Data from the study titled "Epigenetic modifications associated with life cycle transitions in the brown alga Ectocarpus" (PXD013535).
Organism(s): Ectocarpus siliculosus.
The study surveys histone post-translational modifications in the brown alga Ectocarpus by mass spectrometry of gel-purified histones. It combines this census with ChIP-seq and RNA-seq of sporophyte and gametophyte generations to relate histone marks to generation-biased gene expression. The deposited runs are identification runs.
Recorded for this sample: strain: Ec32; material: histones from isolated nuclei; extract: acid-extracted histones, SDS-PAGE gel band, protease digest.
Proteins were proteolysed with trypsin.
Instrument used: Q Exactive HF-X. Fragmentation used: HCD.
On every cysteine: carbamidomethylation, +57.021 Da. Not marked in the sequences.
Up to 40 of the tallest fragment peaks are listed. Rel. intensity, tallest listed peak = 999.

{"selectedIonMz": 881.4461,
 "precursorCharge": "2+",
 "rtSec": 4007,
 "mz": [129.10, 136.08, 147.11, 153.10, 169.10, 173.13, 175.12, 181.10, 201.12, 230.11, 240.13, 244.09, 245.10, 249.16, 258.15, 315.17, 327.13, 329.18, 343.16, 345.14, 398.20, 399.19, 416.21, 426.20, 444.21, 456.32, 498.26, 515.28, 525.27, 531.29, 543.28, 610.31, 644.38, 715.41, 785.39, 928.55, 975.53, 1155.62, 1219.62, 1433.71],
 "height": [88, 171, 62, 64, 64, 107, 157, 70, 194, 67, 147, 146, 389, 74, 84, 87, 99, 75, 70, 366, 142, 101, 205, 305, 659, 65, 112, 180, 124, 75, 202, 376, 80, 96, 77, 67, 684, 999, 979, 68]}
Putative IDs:
#1 VTGADVPM[Oxidation]PYALNLER: 99%
Mods: oxidation on M8 | Bonds covered: 10 of 15 | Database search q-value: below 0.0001 | Order taken from the database: V1-T2, P7-M8, P9-Y10, N13-E15
Annotation: Y immonium at 136.08 | a2 at 173.13 | y1 at 175.12 | b2 at 201.12 | int(TGA) at 230.11 | b3-H2O at 240.13 | int(GAD) at 244.09 | int(PM[Oxidation]) at 245.10 | b3 at 258.15 | b4 at 329.18 | int(GADV) at 343.16 | int(TGAD) at 345.14 | a5 at 416.21 | b5-H2O at 426.20 | b5 at 444.21 | a6 at 515.28 | b6-H2O at 525.27 | y4 at 531.29 | b6 at 543.28 | y10^2 at 610.31 | y5 at 644.38 | y6 at 715.41 | y8 at 975.53 | y10-CH4SO at 1155.62 | y10 at 1219.62 | y12 at 1433.71